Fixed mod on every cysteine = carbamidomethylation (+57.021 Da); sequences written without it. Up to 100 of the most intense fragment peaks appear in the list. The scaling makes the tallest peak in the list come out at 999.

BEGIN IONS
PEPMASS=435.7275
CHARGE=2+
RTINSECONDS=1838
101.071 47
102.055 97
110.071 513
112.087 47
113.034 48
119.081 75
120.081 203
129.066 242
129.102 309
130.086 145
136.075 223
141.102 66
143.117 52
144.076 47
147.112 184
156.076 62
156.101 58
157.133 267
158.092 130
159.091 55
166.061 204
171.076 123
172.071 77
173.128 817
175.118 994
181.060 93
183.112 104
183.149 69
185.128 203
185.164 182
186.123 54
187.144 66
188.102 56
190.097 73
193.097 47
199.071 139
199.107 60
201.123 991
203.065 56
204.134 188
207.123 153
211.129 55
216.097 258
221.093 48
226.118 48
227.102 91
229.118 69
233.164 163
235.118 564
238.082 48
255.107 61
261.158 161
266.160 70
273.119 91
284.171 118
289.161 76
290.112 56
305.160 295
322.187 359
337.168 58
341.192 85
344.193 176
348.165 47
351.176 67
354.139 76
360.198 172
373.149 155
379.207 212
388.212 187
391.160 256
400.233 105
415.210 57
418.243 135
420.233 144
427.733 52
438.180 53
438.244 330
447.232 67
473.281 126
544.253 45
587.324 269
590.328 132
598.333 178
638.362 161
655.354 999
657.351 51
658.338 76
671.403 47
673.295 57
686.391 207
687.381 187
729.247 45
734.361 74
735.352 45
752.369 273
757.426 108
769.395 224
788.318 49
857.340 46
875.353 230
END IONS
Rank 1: TNGYIFR
Match probability: 99%
Modified residues: none
Cleavages seen: 5 of 6
Precursor neutral mass: 869.440 Da
Fragment annotation: Imm-R-NH3 = 112.09, Imm-F = 120.08, Imm-Y = 136.08, y(1)-NH3 = 158.09, y(1) = 175.12, a(2) = 188.10, b(2)-NH3 = 199.07, b(2) = 216.10, b(3)-H2O = 255.11, b(3) = 273.12, y(2)-NH3 = 305.16, y(2) = 322.19, y(3)-NH3 = 418.24, y(4) = 598.33, y(5) = 655.35, y(6)-NH3 = 752.37, y(6) = 769.40

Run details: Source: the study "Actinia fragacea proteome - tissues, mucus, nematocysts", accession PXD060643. Sample origin: Actinia fragacea. Protease used: trypsin. Instrument used: Q Exactive HF.